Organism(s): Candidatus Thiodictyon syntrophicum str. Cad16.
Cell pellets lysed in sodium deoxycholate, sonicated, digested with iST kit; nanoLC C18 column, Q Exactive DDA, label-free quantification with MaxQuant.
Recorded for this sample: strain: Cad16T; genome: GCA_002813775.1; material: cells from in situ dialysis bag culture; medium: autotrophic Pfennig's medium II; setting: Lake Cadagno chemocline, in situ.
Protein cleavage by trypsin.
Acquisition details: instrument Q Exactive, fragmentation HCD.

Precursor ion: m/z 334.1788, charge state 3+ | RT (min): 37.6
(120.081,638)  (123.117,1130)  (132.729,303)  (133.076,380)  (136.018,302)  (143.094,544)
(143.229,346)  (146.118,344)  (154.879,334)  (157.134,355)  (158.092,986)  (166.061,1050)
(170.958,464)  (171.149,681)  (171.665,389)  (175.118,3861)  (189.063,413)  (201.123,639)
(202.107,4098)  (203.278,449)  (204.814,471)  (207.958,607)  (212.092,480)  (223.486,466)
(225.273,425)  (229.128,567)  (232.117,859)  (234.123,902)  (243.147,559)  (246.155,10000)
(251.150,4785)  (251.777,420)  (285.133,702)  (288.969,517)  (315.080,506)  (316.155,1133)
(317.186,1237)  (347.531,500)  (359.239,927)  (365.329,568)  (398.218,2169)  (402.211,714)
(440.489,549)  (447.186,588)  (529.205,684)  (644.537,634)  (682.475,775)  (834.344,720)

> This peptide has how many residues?
The peptide has 8 residues.

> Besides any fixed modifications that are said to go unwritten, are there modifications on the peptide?
Nope.

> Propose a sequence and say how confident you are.
IHFEDLAR (prob. 98%)

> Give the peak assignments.
175.118,y1
246.155,y2
359.239,y3
251.150,b2
398.218,b3
158.092,y1-NH3
229.128,y2-NH3
285.133,internal HF
529.205,internal HFED
120.081,imm F

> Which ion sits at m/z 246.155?
m/z 246.155 = y2; the last 2 residues (AR), charge 1+.

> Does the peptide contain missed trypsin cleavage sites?
No site was missed.

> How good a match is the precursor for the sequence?
Against the calculated m/z of 334.1785, the error is +0.8 ppm.